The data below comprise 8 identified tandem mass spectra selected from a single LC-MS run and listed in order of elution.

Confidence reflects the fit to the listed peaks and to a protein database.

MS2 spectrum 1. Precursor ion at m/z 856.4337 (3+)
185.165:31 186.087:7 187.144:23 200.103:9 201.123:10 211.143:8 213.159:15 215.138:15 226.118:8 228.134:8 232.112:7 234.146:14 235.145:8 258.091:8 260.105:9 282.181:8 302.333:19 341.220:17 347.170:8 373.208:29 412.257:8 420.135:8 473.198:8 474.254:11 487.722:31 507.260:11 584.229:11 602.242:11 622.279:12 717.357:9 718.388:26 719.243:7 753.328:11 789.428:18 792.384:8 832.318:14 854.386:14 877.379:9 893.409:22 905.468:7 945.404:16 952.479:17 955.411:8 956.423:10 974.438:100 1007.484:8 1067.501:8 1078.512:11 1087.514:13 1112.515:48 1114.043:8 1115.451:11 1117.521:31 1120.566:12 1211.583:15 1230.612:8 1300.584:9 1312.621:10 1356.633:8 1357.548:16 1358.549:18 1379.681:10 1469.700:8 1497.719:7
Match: LVQAFQYADKTGGVIPC[Carbamidomethyl]GWTPEK picked at isotope +2
Confidence: 0.90
Explained intensity: 34%
Source protein: Peroxiredoxin / Thioredoxin peroxidase (QR46_0018, A0A132P0L8)
Observed mass: 2566.279 Da (M+2 peak)
Order not fixed by the main ion series: L1-V2, F5-G13, G18-W19, P21-K23
Peak identities:
185.165 31 a(2)+
186.087 7 none
187.144 23 none
200.103 9 none
201.123 10 none
211.143 8 none
213.159 15 b(2)+
215.138 15 none
226.118 8 none
228.134 8 none
232.112 7 none
234.146 14 none
235.145 8 none
258.091 8 none
260.105 9 none
282.181 8 none
302.333 19 none
341.220 17 b(3)+
347.170 8 internal QAF
373.208 29 y(3)+
412.257 8 b(4)+
420.135 8 none
473.198 8 none
474.254 11 y(4)+
487.722 31 y(8)++
507.260 11 none
584.229 11 none
602.242 11 internal PC[Carbamidomethyl]GWT
622.279 12 none
717.357 9 y(6)+
718.388 26 none
719.243 7 none
753.328 11 none
789.428 18 none
792.384 8 none
832.318 14 none
854.386 14 none
877.379 9 y(7)+
893.409 22 none
905.468 7 none
945.404 16 none
952.479 17 none
955.411 8 none
956.423 10 y(8)-H2O+
974.438 100 y(8)+
1007.484 8 none
1067.501 8 none
1078.512 11 none
1087.514 13 y(9)+
1112.515 48 none
1114.043 8 none
1115.451 11 none
1117.521 31 none
1120.566 12 none
1211.583 15 none
1230.612 8 none
1300.584 9 none
1312.621 10 none
1356.633 8 none
1357.548 16 none
1358.549 18 none
1379.681 10 b(13)+
1469.700 8 none
1497.719 7 none

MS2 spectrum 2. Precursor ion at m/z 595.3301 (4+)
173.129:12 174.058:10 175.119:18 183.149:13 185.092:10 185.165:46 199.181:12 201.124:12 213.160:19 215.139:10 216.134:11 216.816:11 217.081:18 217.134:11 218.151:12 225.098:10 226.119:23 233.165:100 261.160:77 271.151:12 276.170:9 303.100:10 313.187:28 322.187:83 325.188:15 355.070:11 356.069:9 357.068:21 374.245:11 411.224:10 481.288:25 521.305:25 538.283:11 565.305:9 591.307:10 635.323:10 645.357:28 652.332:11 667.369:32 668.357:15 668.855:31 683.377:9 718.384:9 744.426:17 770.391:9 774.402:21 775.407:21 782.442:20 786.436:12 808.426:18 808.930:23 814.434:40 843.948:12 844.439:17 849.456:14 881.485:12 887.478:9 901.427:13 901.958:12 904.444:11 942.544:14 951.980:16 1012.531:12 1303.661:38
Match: RNPLWFKVPQVMHVGEGALAK picked at isotope +1
Confidence: 0.99
Explained intensity: 31%
Source protein: Aldehyde-alcohol dehydrogenase (QR46_0787, A0A132NYN4)
Observed mass: 2377.291 Da (M+1 peak)
Order not fixed by the main ion series: R1-N2, P3-L4, P9-V11, G15-L19, A20-K21
Peak identities:
173.129 12 none
174.058 10 none
175.119 18 none
183.149 13 none
185.092 10 none
185.165 46 none
199.181 12 none
201.124 12 y(2)-NH3+
213.160 19 none
215.139 10 none
216.134 11 none
216.816 11 none
217.081 18 none
217.134 11 none
218.151 12 y(2)+
225.098 10 none
226.119 23 none
233.165 100 none
261.160 77 none
271.151 12 b(2)+
276.170 9 none
303.100 10 none
313.187 28 internal GALA
322.187 83 none
325.188 15 b(5)-H2O++
355.070 11 none
356.069 9 none
357.068 21 none
374.245 11 none
411.224 10 none
481.288 25 b(4)+
521.305 25 b(8)++
538.283 11 none
565.305 9 none
591.307 10 none
635.323 10 none
645.357 28 y(7)+
652.332 11 none
667.369 32 b(5)+
668.357 15 none
668.855 31 y(13)++
683.377 9 none
718.384 9 y(14)++
744.426 17 y(8)+
770.391 9 none
774.402 21 none
775.407 21 none
782.442 20 y(15)++
786.436 12 none
808.426 18 b(13)-H2O++
808.930 23 b(13)-NH3++
814.434 40 b(6)+
843.948 12 none
844.439 17 none
849.456 14 none
881.485 12 y(9)+
887.478 9 none
901.427 13 none
901.958 12 none
904.444 11 none
942.544 14 b(7)+
951.980 16 none
1012.531 12 y(10)+
1303.661 38 none

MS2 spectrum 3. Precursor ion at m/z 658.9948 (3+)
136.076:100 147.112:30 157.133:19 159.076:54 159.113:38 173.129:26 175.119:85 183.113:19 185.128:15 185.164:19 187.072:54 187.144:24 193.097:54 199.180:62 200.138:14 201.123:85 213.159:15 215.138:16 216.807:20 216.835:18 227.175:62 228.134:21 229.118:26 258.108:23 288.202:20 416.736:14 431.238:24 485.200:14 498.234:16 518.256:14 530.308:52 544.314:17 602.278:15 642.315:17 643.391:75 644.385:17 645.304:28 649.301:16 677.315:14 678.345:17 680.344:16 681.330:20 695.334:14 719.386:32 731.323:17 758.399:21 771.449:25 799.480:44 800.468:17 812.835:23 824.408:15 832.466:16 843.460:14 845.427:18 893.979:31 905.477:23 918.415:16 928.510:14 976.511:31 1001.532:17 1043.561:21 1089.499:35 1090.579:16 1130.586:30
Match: DAASSAVELSDEGVLNQIR picked at isotope +1
Confidence: 0.99
Explained intensity: 30%
Observed mass: 1973.963 Da (M+1 peak)
Order not fixed by the main ion series: D1-A2, S4-V7, G13-V14, N16-Q17
Peak identities:
136.076 100 none
147.112 30 none
157.133 19 none
159.076 54 a(2)+
159.113 38 none
173.129 26 none
175.119 85 y(1)+
183.113 19 none
185.128 15 none
185.164 19 none
187.072 54 b(2)+
187.144 24 none
193.097 54 none
199.180 62 none
200.138 14 none
201.123 85 none
213.159 15 none
215.138 16 none
216.807 20 none
216.835 18 none
227.175 62 none
228.134 21 none
229.118 26 none
258.108 23 b(3)+
288.202 20 y(2)+
416.736 14 none
431.238 24 none
485.200 14 b(6)-H2O+
498.234 16 none
518.256 14 none
530.308 52 y(4)+
544.314 17 none
602.278 15 b(7)+
642.315 17 none
643.391 75 y(5)+
644.385 17 none
645.304 28 none
649.301 16 none
677.315 14 none
678.345 17 y(12)-NH3++
680.344 16 none
681.330 20 none
695.334 14 none
719.386 32 none
731.323 17 b(8)+
758.399 21 none
771.449 25 none
799.480 44 y(7)+
800.468 17 none
812.835 23 none
824.408 15 none
832.466 16 none
843.460 14 none
845.427 18 none
893.979 31 none
905.477 23 none
918.415 16 none
928.510 14 y(8)+
976.511 31 none
1001.532 17 none
1043.561 21 y(9)+
1089.499 35 none
1090.579 16 none
1130.586 30 y(10)+

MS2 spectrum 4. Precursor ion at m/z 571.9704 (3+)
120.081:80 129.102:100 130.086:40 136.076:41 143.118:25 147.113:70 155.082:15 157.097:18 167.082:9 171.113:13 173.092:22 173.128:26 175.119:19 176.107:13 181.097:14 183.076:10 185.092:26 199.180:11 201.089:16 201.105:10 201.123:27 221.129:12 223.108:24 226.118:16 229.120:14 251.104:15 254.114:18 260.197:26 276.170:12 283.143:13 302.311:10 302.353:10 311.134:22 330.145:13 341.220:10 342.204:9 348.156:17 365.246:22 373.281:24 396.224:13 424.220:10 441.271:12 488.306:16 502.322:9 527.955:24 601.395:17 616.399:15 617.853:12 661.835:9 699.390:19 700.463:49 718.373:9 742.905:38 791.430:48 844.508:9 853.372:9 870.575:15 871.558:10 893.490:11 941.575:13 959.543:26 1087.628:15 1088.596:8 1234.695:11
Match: MPSYFKDDLKDLLK picked at isotope +1
Confidence: 0.99
Explained intensity: 52%
Observed mass: 1712.889 Da (M+1 peak)
Order not fixed by the main ion series: none
Peak identities:
120.081 80 immonium F
129.102 100 y(1)-H2O+
130.086 40 y(1)-NH3+
136.076 41 immonium Y
143.118 25 none
147.113 70 y(1)+
155.082 15 none
157.097 18 none
167.082 9 none
171.113 13 none
173.092 22 none
173.128 26 none
175.119 19 none
176.107 13 none
181.097 14 none
183.076 10 none
185.092 26 none
199.180 11 none
201.089 16 none
201.105 10 a(2)+
201.123 27 none
221.129 12 none
223.108 24 none
226.118 16 none
229.120 14 none
251.104 15 none
254.114 18 none
260.197 26 y(2)+
276.170 12 none
283.143 13 none
302.311 10 none
302.353 10 none
311.134 22 none
330.145 13 internal PSY-H2O
341.220 10 none
342.204 9 internal DLL
348.156 17 internal PSY
365.246 22 y(6)++
373.281 24 y(3)+
396.224 13 none
424.220 10 none
441.271 12 none
488.306 16 y(4)+
502.322 9 none
527.955 24 y(13)+++
601.395 17 none
616.399 15 y(5)+
617.853 12 y(10)++
661.835 9 none
699.390 19 y(11)++
700.463 49 none
718.373 9 none
742.905 38 y(12)++
791.430 48 y(13)++
844.508 9 y(7)+
853.372 9 none
870.575 15 none
871.558 10 none
893.490 11 none
941.575 13 none
959.543 26 y(8)+
1087.628 15 y(9)+
1088.596 8 none
1234.695 11 y(10)+

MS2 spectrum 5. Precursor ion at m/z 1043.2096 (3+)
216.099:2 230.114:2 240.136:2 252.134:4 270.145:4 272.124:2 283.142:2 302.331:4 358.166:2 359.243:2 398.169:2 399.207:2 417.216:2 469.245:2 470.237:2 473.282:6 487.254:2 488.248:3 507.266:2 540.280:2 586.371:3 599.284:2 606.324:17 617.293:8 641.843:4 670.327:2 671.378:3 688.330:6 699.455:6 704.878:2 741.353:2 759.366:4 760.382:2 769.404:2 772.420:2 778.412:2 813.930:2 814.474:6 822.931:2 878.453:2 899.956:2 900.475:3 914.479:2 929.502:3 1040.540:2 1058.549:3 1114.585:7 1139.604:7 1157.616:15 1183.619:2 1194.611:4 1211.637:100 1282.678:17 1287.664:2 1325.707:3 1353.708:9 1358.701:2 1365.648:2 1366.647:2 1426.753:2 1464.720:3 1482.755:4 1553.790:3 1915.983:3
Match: TKEQLATQGTVPATFAEAAPANDDLINALR picked at isotope +1
Confidence: 0.99
Explained intensity: 86%
Observed mass: 3126.607 Da (M+1 peak)
Order not fixed by the main ion series: T1-Q4, L5-A6, G9-T10, P12-A13, A21-N22, A28-R30
Peak identities:
216.099 2 none
230.114 2 internal TQ
240.136 2 internal AAP
252.134 4 internal PAT-H2O
270.145 4 internal PAT
272.124 2 internal AEA
283.142 2 internal PAN
302.331 4 none
358.166 2 none
359.243 2 y(3)+
398.169 2 internal PAND
399.207 2 none
417.216 2 internal PATF
469.245 2 b(4)-H2O+
470.237 2 none
473.282 6 y(4)+
487.254 2 b(4)+
488.248 3 internal PATFA
507.266 2 none
540.280 2 none
586.371 3 y(5)+
599.284 2 none
606.324 17 y(11)++
617.293 8 internal PATFAE
641.843 4 y(12)++
670.327 2 none
671.378 3 b(6)+
688.330 6 none
699.455 6 y(6)+
704.878 2 b(14)-H2O++
741.353 2 none
759.366 4 none
760.382 2 none
769.404 2 none
772.420 2 b(7)+
778.412 2 b(15)-H2O++
813.930 2 b(16)-H2O++
814.474 6 y(7)+
822.931 2 b(16)++
878.453 2 b(17)-H2O++
899.956 2 none
900.475 3 b(8)+
914.479 2 none
929.502 3 y(8)+
1040.540 2 b(10)-H2O+
1058.549 3 b(10)+
1114.585 7 y(10)+
1139.604 7 b(11)-H2O+
1157.616 15 b(11)+
1183.619 2 none
1194.611 4 y(11)-NH3+
1211.637 100 y(11)+
1282.678 17 y(12)+
1287.664 2 none
1325.707 3 b(13)+
1353.708 9 y(13)+
1358.701 2 none
1365.648 2 none
1366.647 2 none
1426.753 2 b(14)+
1464.720 3 y(14)-H2O+
1482.755 4 y(14)+
1553.790 3 y(15)+
1915.983 3 b(19)+

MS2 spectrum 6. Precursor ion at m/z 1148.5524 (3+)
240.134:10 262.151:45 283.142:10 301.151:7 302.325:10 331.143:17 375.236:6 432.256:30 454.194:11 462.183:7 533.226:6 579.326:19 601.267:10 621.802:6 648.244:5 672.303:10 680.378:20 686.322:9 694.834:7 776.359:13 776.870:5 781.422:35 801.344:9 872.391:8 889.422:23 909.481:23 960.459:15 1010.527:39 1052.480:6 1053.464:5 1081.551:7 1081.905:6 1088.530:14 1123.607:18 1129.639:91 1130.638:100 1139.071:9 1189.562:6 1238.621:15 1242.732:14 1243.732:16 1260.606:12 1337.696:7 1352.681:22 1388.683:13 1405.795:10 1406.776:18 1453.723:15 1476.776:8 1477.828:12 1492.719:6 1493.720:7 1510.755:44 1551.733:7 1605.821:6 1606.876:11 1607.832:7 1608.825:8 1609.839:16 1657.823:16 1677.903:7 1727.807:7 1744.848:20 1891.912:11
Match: AC[Carbamidomethyl]VMADKIAQTAQYFSFGTNDLTQTTFGISR picked at isotope +1
Confidence: 0.99
Explained intensity: 58%
Observed mass: 3442.635 Da (M+1 peak)
Order not fixed by the main ion series: A1-V3, K7-I8, S30-R31
Peak identities:
240.134 10 none
262.151 45 y(2)+
283.142 10 internal AQT-H2O
301.151 7 internal AQT
302.325 10 none
331.143 17 b(3)+
375.236 6 y(3)+
432.256 30 y(4)+
454.194 11 none
462.183 7 b(4)+
533.226 6 b(5)+
579.326 19 y(5)+
601.267 10 none
621.802 6 b(12)-H2O++
648.244 5 b(6)+
672.303 10 none
680.378 20 y(6)+
686.322 9 b(13)-NH3++
694.834 7 b(13)++
776.359 13 b(14)++
776.870 5 none
781.422 35 y(7)+
801.344 9 none
872.391 8 b(8)-NH3+
889.422 23 b(8)+
909.481 23 y(8)+
960.459 15 b(9)+
1010.527 39 y(9)+
1052.480 6 none
1053.464 5 none
1081.551 7 none
1081.905 6 none
1088.530 14 b(10)+
1123.607 18 y(10)+
1129.639 91 none
1130.638 100 none
1139.071 9 none
1189.562 6 b(11)+
1238.621 15 y(11)+
1242.732 14 none
1243.732 16 none
1260.606 12 b(12)+
1337.696 7 none
1352.681 22 y(12)+
1388.683 13 b(13)+
1405.795 10 none
1406.776 18 none
1453.723 15 y(13)+
1476.776 8 none
1477.828 12 none
1492.719 6 y(14)-H2O+
1493.720 7 y(14)-NH3+
1510.755 44 y(14)+
1551.733 7 b(14)+
1605.821 6 none
1606.876 11 none
1607.832 7 none
1608.825 8 none
1609.839 16 none
1657.823 16 y(15)+
1677.903 7 none
1727.807 7 y(16)-NH3+
1744.848 20 y(16)+
1891.912 11 y(17)+

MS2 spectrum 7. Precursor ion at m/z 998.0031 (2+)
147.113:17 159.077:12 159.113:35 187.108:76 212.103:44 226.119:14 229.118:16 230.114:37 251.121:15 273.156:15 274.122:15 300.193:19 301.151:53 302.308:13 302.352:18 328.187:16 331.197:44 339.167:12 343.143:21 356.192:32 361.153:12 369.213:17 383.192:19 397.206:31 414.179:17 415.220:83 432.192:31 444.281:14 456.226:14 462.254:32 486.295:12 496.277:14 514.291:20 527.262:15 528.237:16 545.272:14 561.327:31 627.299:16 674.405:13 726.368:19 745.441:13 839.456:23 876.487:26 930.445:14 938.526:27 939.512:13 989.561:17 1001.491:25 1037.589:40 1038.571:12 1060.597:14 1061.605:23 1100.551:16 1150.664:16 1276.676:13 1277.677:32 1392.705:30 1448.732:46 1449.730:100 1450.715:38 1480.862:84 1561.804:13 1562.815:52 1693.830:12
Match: ASAAMLGDSEAIMAIVSEVK picked at isotope +2
Confidence: 0.99
Explained intensity: 49%
Observed mass: 1993.992 Da (M+2 peak)
Order not fixed by the main ion series: A1-S2, G7-D8, S9-E10, S17-V19
Peak identities:
147.113 17 y(1)+
159.077 12 b(2)+
159.113 35 none
187.108 76 none
212.103 44 b(3)-H2O+
226.119 14 none
229.118 16 none
230.114 37 b(3)+
251.121 15 none
273.156 15 a(4)+
274.122 15 internal AAM
300.193 19 internal IVS
301.151 53 b(4)+
302.308 13 none
302.352 18 none
328.187 16 none
331.197 44 none
339.167 12 none
343.143 21 none
356.192 32 none
361.153 12 internal SAAM
369.213 17 none
383.192 19 none
397.206 31 none
414.179 17 b(5)-H2O+
415.220 83 internal VSEV
432.192 31 b(5)+
444.281 14 none
456.226 14 none
462.254 32 y(4)+
486.295 12 none
496.277 14 none
514.291 20 none
527.262 15 b(6)-H2O+
528.237 16 none
545.272 14 b(6)+
561.327 31 y(5)+
627.299 16 none
674.405 13 y(6)+
726.368 19 none
745.441 13 y(7)+
839.456 23 none
876.487 26 y(8)+
930.445 14 none
938.526 27 none
939.512 13 none
989.561 17 y(9)+
1001.491 25 none
1037.589 40 none
1038.571 12 none
1060.597 14 y(10)+
1061.605 23 y(10)+ M+1
1100.551 16 none
1150.664 16 none
1276.676 13 y(12)+
1277.677 32 y(12)+ M+1
1392.705 30 none
1448.732 46 y(14)+
1449.730 100 y(14)+ M+1
1450.715 38 none
1480.862 84 none
1561.804 13 y(15)+
1562.815 52 y(15)+ M+1
1693.830 12 none

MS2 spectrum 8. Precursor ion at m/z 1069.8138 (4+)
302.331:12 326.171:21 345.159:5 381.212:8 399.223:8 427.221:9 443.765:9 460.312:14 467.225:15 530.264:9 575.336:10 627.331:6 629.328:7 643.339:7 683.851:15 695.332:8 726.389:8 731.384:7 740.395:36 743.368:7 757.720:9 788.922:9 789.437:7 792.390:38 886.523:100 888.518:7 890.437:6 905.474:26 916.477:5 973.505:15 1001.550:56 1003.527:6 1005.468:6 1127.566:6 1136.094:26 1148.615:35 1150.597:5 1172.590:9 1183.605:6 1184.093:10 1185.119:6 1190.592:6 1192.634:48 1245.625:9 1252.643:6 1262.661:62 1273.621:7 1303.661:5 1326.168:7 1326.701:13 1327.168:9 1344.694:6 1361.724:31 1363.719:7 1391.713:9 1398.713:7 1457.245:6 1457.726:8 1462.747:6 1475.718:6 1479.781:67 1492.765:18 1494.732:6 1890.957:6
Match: LKETLLGHSSADNLPPGTNPLDIPSTLMVNFDPTLDSLLK picked at isotope +2
Confidence: 0.90
Explained intensity: 77%
Observed mass: 4275.226 Da (M+2 peak)
Order not fixed by the main ion series: L1-D12, P16-T18, P20-D22, P24-L27, P33-L35, S37-K40
Peak identities:
302.331 12 none
326.171 21 internal PLD
345.159 5 internal MVN
381.212 8 none
399.223 8 internal IPST
427.221 9 internal DPTL
443.765 9 y(8)++
460.312 14 y(4)+
467.225 15 internal PPGTN
530.264 9 internal PSTLM
575.336 10 y(5)+
627.331 6 internal PTLDSL
629.328 7 internal PSTLMV
643.339 7 none
683.851 15 b(13)++
695.332 8 none
726.389 8 none
731.384 7 b(14)-H2O++
740.395 36 b(14)++
743.368 7 none
757.720 9 b(22)+++
788.922 9 b(15)++
789.437 7 none
792.390 38 none
886.523 100 y(8)+
888.518 7 none
890.437 6 none
905.474 26 none
916.477 5 b(18)++
973.505 15 b(19)++
1001.550 56 y(9)+
1003.527 6 none
1005.468 6 none
1127.566 6 b(22)-NH3++
1136.094 26 b(22)++
1148.615 35 y(10)+
1150.597 5 none
1172.590 9 none
1183.605 6 b(23)-H2O++
1184.093 10 b(23)-NH3++
1185.119 6 none
1190.592 6 none
1192.634 48 b(23)++
1245.625 9 y(11)-NH3+
1252.643 6 b(12)+
1262.661 62 y(11)+
1273.621 7 none
1303.661 5 none
1326.168 7 b(26)-H2O++
1326.701 13 b(26)-NH3++
1327.168 9 none
1344.694 6 y(12)-NH3+
1361.724 31 y(12)+
1363.719 7 none
1391.713 9 b(27)++
1398.713 7 none
1457.245 6 b(28)++
1457.726 8 none
1462.747 6 b(14)-NH3+
1475.718 6 y(13)-NH3+
1479.781 67 b(14)+
1492.765 18 y(13)+
1494.732 6 none
1890.957 6 y(17)+

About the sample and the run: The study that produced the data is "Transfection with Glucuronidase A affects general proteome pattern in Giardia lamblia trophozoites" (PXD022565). Source organism: Giardia duodenalis assemblage B. The sample: strain: WBC6; material: trophozoites; genotype: wild type (untransfected); medium: modified TYI-S-33. The enzyme used for digestion was trypsin. These are HCD spectra acquired on Q Exactive HF.